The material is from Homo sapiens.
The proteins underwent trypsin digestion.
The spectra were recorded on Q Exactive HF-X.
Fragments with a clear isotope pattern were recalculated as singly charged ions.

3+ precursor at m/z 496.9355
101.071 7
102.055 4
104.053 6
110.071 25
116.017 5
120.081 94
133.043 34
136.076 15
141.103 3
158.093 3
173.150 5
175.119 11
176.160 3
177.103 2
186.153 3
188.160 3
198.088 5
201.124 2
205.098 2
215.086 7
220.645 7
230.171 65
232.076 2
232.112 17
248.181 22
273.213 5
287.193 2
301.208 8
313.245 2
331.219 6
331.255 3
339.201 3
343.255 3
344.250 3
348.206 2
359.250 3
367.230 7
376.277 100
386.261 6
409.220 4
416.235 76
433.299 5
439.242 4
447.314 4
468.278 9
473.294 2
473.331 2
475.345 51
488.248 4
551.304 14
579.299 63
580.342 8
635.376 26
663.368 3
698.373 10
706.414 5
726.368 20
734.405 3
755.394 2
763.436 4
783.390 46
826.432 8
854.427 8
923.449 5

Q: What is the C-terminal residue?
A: Lysine (K).

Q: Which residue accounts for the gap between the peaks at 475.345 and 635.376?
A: The gap comes to 160.031. The residue that fits is cysteine (C) with carbamidomethylation, residue mass 160.031.

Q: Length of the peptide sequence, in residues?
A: The peptide is 9 residues long.

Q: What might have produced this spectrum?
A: [+229.1629]-ADYFGAC[+57.0215]VK[+229.1629]
Estimated confidence: very high

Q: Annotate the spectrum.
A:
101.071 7 unassigned
102.055 4 unassigned
104.053 6 unassigned
110.071 25 unassigned
116.017 5 unassigned
120.081 94 Imm-F
133.043 34 Imm-C(cam)
136.076 15 Imm-Y
141.103 3 unassigned
158.093 3 unassigned
173.150 5 unassigned
175.119 11 unassigned
176.160 3 unassigned
177.103 2 internal FG-CO
186.153 3 unassigned
188.160 3 unassigned
198.088 5 unassigned
201.124 2 unassigned
205.098 2 internal FG
215.086 7 unassigned
220.645 7 unassigned
230.171 65 cleaved tag
232.076 2 internal AC[+57.0215]
232.112 17 unassigned
248.181 22 unassigned
273.213 5 a1
287.193 2 unassigned
301.208 8 b1
313.245 2 unassigned
331.219 6 unassigned
331.255 3 unassigned
339.201 3 unassigned
343.255 3 unassigned
344.250 3 unassigned
348.206 2 unassigned
359.250 3 y1-NH3
367.230 7 unassigned
376.277 100 y1
386.261 6 unassigned
409.220 4 unassigned
416.235 76 b2
433.299 5 unassigned
439.242 4 unassigned
447.314 4 unassigned
468.278 9 unassigned
473.294 2 unassigned
473.331 2 unassigned
475.345 51 y2
488.248 4 unassigned
551.304 14 a3
579.299 63 b3
580.342 8 unassigned
635.376 26 y3
663.368 3 unassigned
698.373 10 a4
706.414 5 y4
726.368 20 b4
734.405 3 unassigned
755.394 2 a5
763.436 4 y5
783.390 46 b5
826.432 8 a6
854.427 8 b6
923.449 5 unassigned

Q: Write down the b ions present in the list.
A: b1, b2, b3, b4, b5 and b6.

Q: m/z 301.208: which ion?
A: At m/z 301.208 the ion is b1, which denotes the first residue (A), charge 1+.

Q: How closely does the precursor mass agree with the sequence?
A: By calculation the m/z is 496.9356, which means an error of -0.1 ppm.

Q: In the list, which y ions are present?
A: y1, y2, y3, y4 and y5.